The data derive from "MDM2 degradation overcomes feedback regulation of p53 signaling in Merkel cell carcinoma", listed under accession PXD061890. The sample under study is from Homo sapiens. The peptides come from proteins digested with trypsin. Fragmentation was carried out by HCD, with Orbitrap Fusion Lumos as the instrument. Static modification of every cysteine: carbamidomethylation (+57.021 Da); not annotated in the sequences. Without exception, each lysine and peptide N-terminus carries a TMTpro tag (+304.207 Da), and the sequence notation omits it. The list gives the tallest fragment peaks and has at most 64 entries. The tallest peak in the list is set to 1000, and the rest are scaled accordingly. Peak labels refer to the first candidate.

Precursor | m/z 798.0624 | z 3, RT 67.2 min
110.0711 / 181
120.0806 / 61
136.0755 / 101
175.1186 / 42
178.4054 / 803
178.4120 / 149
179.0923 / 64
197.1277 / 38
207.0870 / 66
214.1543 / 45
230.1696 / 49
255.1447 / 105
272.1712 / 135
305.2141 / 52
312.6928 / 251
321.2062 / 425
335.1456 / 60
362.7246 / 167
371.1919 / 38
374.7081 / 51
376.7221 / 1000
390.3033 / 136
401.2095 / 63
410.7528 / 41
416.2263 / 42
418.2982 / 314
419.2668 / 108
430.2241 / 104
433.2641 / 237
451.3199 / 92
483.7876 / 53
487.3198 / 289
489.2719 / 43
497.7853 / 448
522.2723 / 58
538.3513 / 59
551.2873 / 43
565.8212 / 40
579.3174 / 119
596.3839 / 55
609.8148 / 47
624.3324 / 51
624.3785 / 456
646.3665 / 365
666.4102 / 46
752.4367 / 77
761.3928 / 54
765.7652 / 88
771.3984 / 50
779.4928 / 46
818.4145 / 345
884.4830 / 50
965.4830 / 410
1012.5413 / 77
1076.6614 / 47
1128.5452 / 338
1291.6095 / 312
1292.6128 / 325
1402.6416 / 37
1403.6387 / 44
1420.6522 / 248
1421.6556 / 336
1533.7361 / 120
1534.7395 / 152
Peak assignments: imm H at 110.0711, imm F at 120.0806, imm Y at 136.0755, y1 at 175.1186, y2-NH3 at 255.1447, y2 at 272.1712, tag ion at 305.2141, int QIE at 371.1919, a1 at 390.3033, b1 at 418.2982, b4++ at 430.2241, b6++ at 551.2873, y5 at 646.3665, y6 at 761.3928, y7 at 818.4145, y8 at 965.4830, y9 at 1128.5452, y10 at 1291.6095, y10 M+1 at 1292.6128, y11-H2O at 1402.6416, y11-H2O M+1 at 1403.6387, y11 at 1420.6522, y11 M+1 at 1421.6556, y12 at 1533.7361, y12 M+1 at 1534.7395
Rank 1: ICH[+15.9949]QIEYYFGDFNLPR [medium]